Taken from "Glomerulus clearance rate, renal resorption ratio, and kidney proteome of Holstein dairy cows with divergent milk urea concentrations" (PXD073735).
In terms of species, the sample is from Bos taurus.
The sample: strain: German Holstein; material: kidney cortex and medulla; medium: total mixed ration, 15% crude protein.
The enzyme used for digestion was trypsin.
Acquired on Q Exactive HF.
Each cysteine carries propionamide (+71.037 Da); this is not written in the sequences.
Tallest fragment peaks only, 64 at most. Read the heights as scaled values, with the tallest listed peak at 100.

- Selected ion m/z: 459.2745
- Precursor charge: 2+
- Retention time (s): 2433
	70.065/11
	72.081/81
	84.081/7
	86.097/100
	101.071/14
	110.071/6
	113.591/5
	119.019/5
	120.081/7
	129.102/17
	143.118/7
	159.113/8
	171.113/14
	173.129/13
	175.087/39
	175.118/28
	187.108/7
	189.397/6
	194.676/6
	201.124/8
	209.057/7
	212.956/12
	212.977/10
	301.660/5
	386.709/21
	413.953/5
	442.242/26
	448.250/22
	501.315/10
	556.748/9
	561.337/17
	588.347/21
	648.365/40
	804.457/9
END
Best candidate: LGVSLTTAR
ID confidence: confident, 99%
PTMs: none; Elemental formula: C39H72N12O13; Precursor mass error: +0.3 ppm; Share of listed intensity explained: 59%; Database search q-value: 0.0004; Taxon: Bos taurus
Assigned peaks:
m/z 175.118: y1
m/z 448.250: y4
m/z 561.337: y5
m/z 648.365: y6
m/z 804.457: y8
m/z 171.113: b2
m/z 143.118: a2
m/z 159.113: int VS-CO
m/z 173.129: int SL-CO
m/z 187.108: int VS
m/z 201.124: int SL
m/z 72.081: Imm-V
m/z 86.097: Imm-L/I